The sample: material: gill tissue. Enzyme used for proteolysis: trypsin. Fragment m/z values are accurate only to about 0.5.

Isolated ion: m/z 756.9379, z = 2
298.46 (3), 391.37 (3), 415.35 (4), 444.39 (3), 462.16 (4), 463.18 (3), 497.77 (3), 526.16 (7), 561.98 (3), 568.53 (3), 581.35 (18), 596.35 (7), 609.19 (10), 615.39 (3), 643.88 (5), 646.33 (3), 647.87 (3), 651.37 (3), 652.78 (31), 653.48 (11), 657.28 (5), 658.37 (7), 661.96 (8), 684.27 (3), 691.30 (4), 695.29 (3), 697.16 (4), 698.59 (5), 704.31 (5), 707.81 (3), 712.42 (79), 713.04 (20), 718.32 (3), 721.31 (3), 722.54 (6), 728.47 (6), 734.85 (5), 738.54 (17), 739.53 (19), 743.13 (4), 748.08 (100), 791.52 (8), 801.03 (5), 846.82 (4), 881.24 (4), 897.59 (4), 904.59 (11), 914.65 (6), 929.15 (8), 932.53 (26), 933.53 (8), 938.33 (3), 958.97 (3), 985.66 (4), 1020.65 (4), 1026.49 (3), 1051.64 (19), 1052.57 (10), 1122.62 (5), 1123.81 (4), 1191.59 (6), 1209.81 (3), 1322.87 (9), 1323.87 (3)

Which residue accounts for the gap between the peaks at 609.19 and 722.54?
It works out to 113.35, which fits leucine or isoleucine (L/I) (residue mass 113.08).

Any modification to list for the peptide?
Modifications to report: none.

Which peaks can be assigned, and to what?
| m/z | ion |
|---|---|
| 391.37 | y4 |
| 462.16 | y5 |
| 609.19 | y6 |
| 722.54 | y7 |
| 932.53 | y9 |
| 581.35 | b5 |
| 791.52 | b7 |
| 904.59 | b8 |
| 1051.64 | b9 |
| 1122.62 | b10 |
| 1209.81 | b11 |
| 1322.87 | b12 |
| 914.65 | y9-H2O |
| 748.08 | precursor-H2O(2+) |
| 933.53 | y9 iso1 |
| 1052.57 | b9 iso1 |
| 1123.81 | b10 iso1 |
| 1323.87 | b12 iso1 |

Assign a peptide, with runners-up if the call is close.
1. LPEQLPLLFASLTA	confident

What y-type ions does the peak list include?
y4, y5, y6, y7 and y9.

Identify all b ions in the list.
b5, b7, b8, b9, b10, b11 and b12.

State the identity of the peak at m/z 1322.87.
Ion: b12. m/z: 1322.87. Corresponds to the first 12 residues (LPEQLPLLFASL), charge 1+.

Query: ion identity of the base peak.
The peak at m/z 748.08 is the ion precursor-H2O(2+), which here means the whole peptide after loss of water.